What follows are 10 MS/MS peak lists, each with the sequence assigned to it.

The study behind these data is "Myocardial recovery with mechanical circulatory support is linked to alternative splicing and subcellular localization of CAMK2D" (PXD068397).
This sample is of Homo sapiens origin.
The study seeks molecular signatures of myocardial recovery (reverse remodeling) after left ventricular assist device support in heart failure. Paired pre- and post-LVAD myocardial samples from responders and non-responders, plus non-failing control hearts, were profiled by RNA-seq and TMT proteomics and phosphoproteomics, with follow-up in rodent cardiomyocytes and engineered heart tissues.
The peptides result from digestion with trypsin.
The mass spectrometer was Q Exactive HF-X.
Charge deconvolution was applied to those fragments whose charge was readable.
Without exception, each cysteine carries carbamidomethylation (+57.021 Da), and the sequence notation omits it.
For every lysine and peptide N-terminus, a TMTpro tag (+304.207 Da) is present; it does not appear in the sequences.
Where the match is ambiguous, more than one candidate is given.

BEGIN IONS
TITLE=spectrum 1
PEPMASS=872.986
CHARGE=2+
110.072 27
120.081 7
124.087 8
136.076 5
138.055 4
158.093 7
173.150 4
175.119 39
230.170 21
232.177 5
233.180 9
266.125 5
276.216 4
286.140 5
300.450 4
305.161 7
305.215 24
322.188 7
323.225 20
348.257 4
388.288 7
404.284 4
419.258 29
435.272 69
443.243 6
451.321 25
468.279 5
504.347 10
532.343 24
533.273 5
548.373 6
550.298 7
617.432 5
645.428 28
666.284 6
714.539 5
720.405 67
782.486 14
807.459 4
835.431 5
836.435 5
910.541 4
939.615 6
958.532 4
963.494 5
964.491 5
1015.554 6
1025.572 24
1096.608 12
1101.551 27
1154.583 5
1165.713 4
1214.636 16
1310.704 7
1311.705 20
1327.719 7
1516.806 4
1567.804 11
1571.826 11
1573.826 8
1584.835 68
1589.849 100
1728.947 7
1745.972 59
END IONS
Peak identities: 175.119 = y1 +R, 322.188 = y2 +F, 435.272 = y3 +L, 550.298 = y4 +D, 720.405 = y6 +AV, 835.431 = y7 +D, 963.494 = y8 +Q, 419.258 = b1 +N, 532.343 = b2 +L, 645.428 = b3 +L, 782.486 = b4 +H, 910.541 = b5 +Q, 1025.572 = b6 +D, 1096.608 = b7 +A, 1310.704 = b9 +VD, 158.093 = y1-NH3, 305.161 = y2-NH3, 533.273 = y4-NH3, 504.347 = a2, 617.432 = a3, 266.125 = int HQ, 286.140 = int DAV, 110.072 = imm H, 120.081 = imm F, 305.215 = cleaved tag, 836.435 = y7 iso1, 964.491 = y8 iso1
Possible peptides:
1. NLLHQDAVDLFR (0.99)
Molecular formula: C72[13C]7H126N20[15N]2O22; Share of listed intensity explained: 47%; Measured neutral mass: 1743.957 Da

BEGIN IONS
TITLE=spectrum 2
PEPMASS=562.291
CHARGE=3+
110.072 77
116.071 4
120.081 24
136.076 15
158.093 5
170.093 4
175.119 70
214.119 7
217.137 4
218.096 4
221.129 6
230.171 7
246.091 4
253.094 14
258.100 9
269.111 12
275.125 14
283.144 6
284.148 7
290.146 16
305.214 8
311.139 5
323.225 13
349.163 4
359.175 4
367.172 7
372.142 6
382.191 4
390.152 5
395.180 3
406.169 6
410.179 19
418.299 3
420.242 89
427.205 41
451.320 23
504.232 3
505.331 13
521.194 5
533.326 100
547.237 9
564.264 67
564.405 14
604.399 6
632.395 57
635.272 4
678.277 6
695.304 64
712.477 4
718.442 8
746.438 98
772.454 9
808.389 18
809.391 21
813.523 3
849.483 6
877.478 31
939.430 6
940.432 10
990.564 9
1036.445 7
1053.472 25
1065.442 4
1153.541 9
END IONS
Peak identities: 175.119 = y1 +R, 290.146 = y2 +D, 427.205 = y3 +H, 564.264 = y4 +H, 695.304 = y5 +M, 808.389 = y6 +L, 939.430 = y7 +M, 1053.472 = y8 +N, 420.242 = b1 +D, 533.326 = b2 +I, 632.395 = b3 +V, 746.438 = b4 +N, 877.478 = b5 +M, 990.564 = b6 +L, 158.093 = y1-NH3, 410.179 = y3-NH3, 547.237 = y4-NH3, 678.277 = y5-NH3, 1036.445 = y8-NH3, 505.331 = a2, 604.399 = a3, 718.442 = a4, 849.483 = a5, 214.119 = int VN, 218.096 = int NM-CO, 246.091 = int NM, 253.094 = int HD, 275.125 = int HH, 359.175 = int NML, 382.191 = int LMH, 390.152 = int HHD, 406.169 = int MHH, 521.194 = int MHHD, 110.072 = imm H, 305.214 = cleaved tag
Possible peptides:
1. DIVNMLMHHDR (0.99)
Molecular formula: C65[13C]7H118N20[15N]2O20S2; Share of listed intensity explained: 79%; Measured neutral mass: 1683.851 Da

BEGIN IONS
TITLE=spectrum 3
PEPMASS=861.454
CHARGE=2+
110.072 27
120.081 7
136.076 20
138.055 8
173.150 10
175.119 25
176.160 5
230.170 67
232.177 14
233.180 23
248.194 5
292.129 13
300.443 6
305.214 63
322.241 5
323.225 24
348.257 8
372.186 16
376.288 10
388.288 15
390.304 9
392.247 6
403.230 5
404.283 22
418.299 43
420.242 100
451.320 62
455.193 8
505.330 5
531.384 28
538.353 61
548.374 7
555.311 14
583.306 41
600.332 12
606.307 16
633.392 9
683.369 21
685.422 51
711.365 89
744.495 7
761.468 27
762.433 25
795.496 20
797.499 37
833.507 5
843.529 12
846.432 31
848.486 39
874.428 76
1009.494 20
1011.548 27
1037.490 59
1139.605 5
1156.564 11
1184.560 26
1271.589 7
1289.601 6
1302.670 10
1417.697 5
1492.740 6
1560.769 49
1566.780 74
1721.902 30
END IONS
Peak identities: 451.320 = y1 +K, 538.353 = y2 +S, 685.422 = y3 +F, 848.486 = y4 +Y, 1011.548 = y5 +Y, 1139.605 = y6 +Q, 1302.670 = y7 +Y, 420.242 = b1 +D, 583.306 = b2 +Y, 711.365 = b3 +Q, 874.428 = b4 +Y, 1037.490 = b5 +Y, 1184.560 = b6 +F, 1271.589 = b7 +S, 392.247 = a1, 555.311 = a2, 683.369 = a3, 846.432 = a4, 1009.494 = a5, 1156.564 = a6, 1721.902 = p, 292.129 = int YQ, 455.193 = int YQY, 120.081 = imm F, 136.076 = imm Y, 305.214 = cleaved tag
Possible peptides:
1. DYQYYFSK (0.99)
Molecular formula: C70[13C]14H118N12[15N]4O22; Share of listed intensity explained: 56%; Measured neutral mass: 1720.893 Da

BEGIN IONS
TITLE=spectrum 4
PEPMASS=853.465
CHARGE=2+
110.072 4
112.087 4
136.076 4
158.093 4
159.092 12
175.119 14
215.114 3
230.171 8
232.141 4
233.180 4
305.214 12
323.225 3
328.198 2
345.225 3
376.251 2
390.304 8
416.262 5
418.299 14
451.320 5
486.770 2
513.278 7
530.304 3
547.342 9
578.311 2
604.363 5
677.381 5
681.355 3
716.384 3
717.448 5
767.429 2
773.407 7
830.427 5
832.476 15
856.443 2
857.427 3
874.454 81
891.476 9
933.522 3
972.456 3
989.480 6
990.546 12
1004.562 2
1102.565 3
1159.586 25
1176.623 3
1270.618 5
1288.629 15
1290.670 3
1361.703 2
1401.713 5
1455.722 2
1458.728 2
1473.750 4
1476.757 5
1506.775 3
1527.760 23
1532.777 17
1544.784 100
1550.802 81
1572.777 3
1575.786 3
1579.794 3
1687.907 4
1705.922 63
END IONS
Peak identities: 175.119 = y1 +R, 232.141 = y2 +G, 345.225 = y3 +L, 416.262 = y4 +A, 530.304 = y5 +N, 716.384 = y6 +W, 773.407 = y7 +G, 874.454 = y8 +T, 989.480 = y9 +D, 1102.565 = y10 +L, 1159.586 = y11 +G, 1288.629 = y12 +E, 418.299 = b1 +L, 547.342 = b2 +E, 604.363 = b3 +G, 717.448 = b4 +L, 832.476 = b5 +D, 933.522 = b6 +T, 990.546 = b7 +G, 1176.623 = b8 +W, 1290.670 = b9 +N, 1361.703 = b10 +A, 158.093 = y1-NH3, 215.114 = y2-NH3, 328.198 = y3-NH3, 513.278 = y5-NH3, 856.443 = y8-H2O, 857.427 = y8-NH3, 972.456 = y9-NH3, 1270.618 = y12-H2O, 390.304 = a1, 1705.922 = p, 112.087 = imm R-NH3, 159.092 = imm W, 305.214 = cleaved tag
Possible peptides:
1. LEGLDTGWNALGR (0.99)
Molecular formula: C69[13C]7H121N19[15N]2O23; Share of listed intensity explained: 54%; Measured neutral mass: 1704.915 Da

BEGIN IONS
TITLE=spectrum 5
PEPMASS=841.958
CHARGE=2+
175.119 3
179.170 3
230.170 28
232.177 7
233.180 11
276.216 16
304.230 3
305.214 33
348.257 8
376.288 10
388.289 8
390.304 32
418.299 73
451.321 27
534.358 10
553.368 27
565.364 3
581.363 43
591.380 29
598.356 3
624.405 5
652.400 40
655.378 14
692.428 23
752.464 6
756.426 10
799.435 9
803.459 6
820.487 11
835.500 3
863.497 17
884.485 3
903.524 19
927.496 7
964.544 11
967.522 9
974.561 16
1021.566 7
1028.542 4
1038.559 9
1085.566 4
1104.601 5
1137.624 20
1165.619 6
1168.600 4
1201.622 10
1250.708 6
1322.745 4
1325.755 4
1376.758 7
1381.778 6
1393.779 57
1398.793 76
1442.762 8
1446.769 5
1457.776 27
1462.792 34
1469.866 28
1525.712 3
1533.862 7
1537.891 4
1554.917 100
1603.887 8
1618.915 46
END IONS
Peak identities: 451.321 = y1 +K, 598.356 = y2 +M(ox), 655.378 = y3 +G, 756.426 = y4 +T, 884.485 = y5 +Q, 418.299 = b1 +L, 581.363 = b2 +Y, 652.400 = b3 +A, 799.435 = b4 +M(ox), 927.496 = b5 +Q, 1028.542 = b6 +T, 1085.566 = b7 +G, 534.358 = y2-CH4SO, 591.380 = y3-CH4SO, 692.428 = y4-CH4SO, 820.487 = y5-CH4SO, 967.522 = y6-CH4SO, 1038.559 = y7-CH4SO, 1201.622 = y8-CH4SO, 863.497 = b5-CH4SO, 964.544 = b6-CH4SO, 1021.566 = b7-CH4SO, 1168.600 = b8-CH4SO, 390.304 = a1, 553.368 = a2, 624.405 = a3, 305.214 = cleaved tag
Possible peptides:
1. LYAM(ox)QTGM(ox)K (0.99)
Molecular formula: C61[13C]14H125N13[15N]4O21S2; Share of listed intensity explained: 44%; Measured neutral mass: 1681.901 Da

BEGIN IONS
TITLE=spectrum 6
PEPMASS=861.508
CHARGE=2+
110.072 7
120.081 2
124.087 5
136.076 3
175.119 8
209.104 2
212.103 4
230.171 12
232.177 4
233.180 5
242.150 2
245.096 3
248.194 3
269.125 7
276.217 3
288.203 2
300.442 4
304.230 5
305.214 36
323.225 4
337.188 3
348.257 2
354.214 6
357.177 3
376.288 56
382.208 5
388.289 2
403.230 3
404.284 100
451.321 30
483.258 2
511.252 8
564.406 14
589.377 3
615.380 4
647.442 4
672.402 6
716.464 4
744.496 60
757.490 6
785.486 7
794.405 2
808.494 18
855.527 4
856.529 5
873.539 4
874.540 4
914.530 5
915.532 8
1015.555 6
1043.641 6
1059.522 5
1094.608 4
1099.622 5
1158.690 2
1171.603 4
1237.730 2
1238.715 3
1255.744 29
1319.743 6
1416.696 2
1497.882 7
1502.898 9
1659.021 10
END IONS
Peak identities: 451.321 = y1 +K, 564.406 = y2 +L, 808.494 = y4 +PM(ox), 404.284 = b1 +V, 615.380 = b3 +PN, 672.402 = b4 +G, 785.486 = b5 +I, 914.530 = b6 +E, 647.442 = y3-CH4SO, 744.496 = y4-CH4SO, 873.539 = y5-CH4SO, 1043.641 = y7-CH4SO, 376.288 = a1, 757.490 = a5, 269.125 = int PNG, 382.208 = int PNGI, 511.252 = int PNGIE, 305.214 = cleaved tag, 874.540 = y5-CH4SO iso1
Possible peptides:
1. VPNGIEPM(ox)LK (0.99)
Molecular formula: C65[13C]14H134N14[15N]4O21S; Share of listed intensity explained: 63%; Measured neutral mass: 1721.001 Da

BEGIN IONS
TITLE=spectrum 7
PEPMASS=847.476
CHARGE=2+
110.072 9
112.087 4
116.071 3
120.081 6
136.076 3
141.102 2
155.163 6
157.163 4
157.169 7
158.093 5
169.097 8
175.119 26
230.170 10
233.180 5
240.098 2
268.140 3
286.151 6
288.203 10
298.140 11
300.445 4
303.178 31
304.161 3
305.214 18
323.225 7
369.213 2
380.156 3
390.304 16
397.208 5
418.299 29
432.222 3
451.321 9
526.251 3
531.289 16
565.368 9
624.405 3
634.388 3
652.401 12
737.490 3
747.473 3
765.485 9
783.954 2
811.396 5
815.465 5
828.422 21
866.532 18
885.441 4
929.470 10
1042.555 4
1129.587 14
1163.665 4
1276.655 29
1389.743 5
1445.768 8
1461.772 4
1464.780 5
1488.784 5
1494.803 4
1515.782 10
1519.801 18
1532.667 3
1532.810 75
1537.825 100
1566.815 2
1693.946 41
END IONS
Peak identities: 175.119 = y1 +R, 303.178 = y2 +Q, 432.222 = y3 +E, 531.289 = y4 +V, 828.422 = y7 +PAE, 929.470 = y8 +T, 1042.555 = y9 +L, 1129.587 = y10 +S, 1276.655 = y11 +F, 418.299 = b1 +L, 565.368 = b2 +F, 652.401 = b3 +S, 765.485 = b4 +L, 866.532 = b5 +T, 1163.665 = b8 +PAE, 158.093 = y1-NH3, 286.151 = y2-NH3, 811.396 = y7-NH3, 634.388 = b3-H2O, 747.473 = b4-H2O, 390.304 = a1, 624.405 = a3, 737.490 = a4, 1693.946 = p, 298.140 = int PAE, 397.208 = int PAEV, 526.251 = int PAEVE, 112.087 = imm R-NH3, 120.081 = imm F, 305.214 = cleaved tag
Possible peptides:
1. LFSLTPAEVEQR (0.99)
Molecular formula: C70[13C]7H125N17[15N]2O23; Share of listed intensity explained: 51%; Measured neutral mass: 1692.937 Da

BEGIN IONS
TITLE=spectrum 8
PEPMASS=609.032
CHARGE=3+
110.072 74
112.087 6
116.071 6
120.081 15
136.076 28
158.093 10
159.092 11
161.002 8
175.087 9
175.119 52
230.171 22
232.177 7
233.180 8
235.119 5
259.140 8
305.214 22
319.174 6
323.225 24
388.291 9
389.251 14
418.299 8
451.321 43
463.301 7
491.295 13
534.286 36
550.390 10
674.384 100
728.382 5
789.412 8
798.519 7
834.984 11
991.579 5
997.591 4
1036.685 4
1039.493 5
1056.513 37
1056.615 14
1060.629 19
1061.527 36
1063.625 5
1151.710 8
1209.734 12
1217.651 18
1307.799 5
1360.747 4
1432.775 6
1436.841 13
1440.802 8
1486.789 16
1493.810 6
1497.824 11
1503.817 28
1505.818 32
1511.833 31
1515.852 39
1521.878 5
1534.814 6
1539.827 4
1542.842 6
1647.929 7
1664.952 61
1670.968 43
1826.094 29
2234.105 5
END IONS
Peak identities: 175.119 = y1 +R, 389.251 = y3 +LT, 674.384 = y6 +GVE, 789.412 = y7 +D, 491.295 = b1 +W, 1036.685 = b3 +LK, 1151.710 = b4 +D, 1307.799 = b6 +GV, 1436.841 = b7 +E, 158.093 = y1-NH3, 259.140 = y2-NH3, 463.301 = a1, 112.087 = imm R-NH3, 159.092 = imm W, 305.214 = cleaved tag
Possible peptides:
1. WLKDGVELTR (0.99)
Molecular formula: C71[13C]14H139N17[15N]4O22; Share of listed intensity explained: 25%; Measured neutral mass: 1824.074 Da

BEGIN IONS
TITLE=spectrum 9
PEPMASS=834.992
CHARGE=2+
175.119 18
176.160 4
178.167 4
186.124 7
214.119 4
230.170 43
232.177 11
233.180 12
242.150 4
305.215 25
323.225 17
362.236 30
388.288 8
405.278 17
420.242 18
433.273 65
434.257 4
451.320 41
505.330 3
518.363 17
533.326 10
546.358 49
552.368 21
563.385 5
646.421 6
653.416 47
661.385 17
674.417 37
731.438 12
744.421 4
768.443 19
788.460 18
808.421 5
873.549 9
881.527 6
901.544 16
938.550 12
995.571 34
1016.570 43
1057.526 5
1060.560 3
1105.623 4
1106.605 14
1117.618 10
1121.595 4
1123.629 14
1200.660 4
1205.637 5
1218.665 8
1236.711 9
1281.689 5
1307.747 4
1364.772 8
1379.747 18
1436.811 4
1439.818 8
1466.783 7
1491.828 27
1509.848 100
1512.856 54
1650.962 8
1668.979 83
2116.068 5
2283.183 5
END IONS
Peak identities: 451.320 = y1 +K, 552.368 = y2 +T, 653.416 = y3 +T, 768.443 = y4 +D, 881.527 = y5 +L, 938.550 = y6 +G, 995.571 = y7 +G, 1123.629 = y8 +Q, 1236.711 = y9 +I, 1307.747 = y10 +A, 362.236 = b1 +G, 433.273 = b2 +A, 546.358 = b3 +I, 674.417 = b4 +Q, 731.438 = b5 +G, 788.460 = b6 +G, 901.544 = b7 +L, 1016.570 = b8 +D, 1117.618 = b9 +T, 1218.665 = b10 +T, 1105.623 = y8-H2O, 1106.605 = y8-NH3, 1200.660 = b10-H2O, 405.278 = a2, 518.363 = a3, 646.421 = a4, 873.549 = a7, 1668.979 = p, 242.150 = int IQ, 305.215 = cleaved tag
Possible peptides:
1. GAIQGGLDTTK (0.99)
Molecular formula: C60[13C]14H127N15[15N]4O23; Share of listed intensity explained: 60%; Measured neutral mass: 1667.969 Da

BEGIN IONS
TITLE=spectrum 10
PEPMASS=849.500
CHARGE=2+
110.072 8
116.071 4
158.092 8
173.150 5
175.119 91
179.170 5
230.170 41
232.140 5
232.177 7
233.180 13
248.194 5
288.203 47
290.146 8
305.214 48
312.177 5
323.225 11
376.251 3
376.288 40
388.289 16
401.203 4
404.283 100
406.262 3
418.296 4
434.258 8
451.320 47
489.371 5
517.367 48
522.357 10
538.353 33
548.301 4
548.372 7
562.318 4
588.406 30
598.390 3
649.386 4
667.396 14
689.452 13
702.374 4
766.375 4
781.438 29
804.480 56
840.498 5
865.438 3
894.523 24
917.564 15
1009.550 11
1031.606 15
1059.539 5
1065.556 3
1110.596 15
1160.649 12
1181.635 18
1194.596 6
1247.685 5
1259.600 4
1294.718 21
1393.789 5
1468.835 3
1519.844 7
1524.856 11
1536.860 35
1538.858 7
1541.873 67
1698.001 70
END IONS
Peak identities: 451.320 = y1 +K, 538.353 = y2 +S, 667.396 = y3 +E, 781.438 = y4 +N, 894.523 = y5 +I, 1009.550 = y6 +D, 1110.596 = y7 +T, 1181.635 = y8 +A, 1294.718 = y9 +I, 404.283 = b1 +V, 517.367 = b2 +I, 588.406 = b3 +A, 689.452 = b4 +T, 804.480 = b5 +D, 917.564 = b6 +I, 1031.606 = b7 +N, 1160.649 = b8 +E, 1247.685 = b9 +S, 649.386 = y3-H2O, 376.288 = a1, 489.371 = a2, 840.498 = p-H2O++, 1698.001 = p, 401.203 = int IATD, 305.214 = cleaved tag
Possible peptides:
1. VIATDINESK (0.99)
Molecular formula: C62[13C]14H130N14[15N]4O24; Share of listed intensity explained: 58%; Measured neutral mass: 1696.985 Da